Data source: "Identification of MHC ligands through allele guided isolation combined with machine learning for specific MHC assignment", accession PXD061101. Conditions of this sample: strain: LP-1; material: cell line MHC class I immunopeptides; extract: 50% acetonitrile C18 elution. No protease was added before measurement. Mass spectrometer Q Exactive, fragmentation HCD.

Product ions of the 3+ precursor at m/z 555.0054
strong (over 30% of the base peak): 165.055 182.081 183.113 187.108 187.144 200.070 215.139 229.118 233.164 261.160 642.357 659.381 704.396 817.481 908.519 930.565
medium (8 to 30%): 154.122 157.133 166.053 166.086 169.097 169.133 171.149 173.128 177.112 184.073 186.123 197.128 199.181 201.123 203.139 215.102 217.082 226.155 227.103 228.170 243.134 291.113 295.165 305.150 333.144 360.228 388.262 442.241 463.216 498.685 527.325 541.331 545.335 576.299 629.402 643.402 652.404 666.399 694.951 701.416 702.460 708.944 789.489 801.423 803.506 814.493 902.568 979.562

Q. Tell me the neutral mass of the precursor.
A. The m/z less the proton mass (1.00728), all multiplied by 3, is 1661.994 Da.

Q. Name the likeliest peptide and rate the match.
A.
#1 IFVKTLTGKTITLEV [99%]

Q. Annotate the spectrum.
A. y(2)-H2O (229.118), a(2) (233.164), b(2) (261.160), b(3) (360.228), b(10)²⁺ (545.335), b(12)-H2O²⁺ (643.402), b(12)²⁺ (652.404), b(6) (702.460), b(13)²⁺ (708.944), b(7) (803.506)

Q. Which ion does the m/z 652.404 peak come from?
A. It is b(12)²⁺ at m/z 652.404: the first 12 residues (IFVKTLTGKTIT), charge 2+.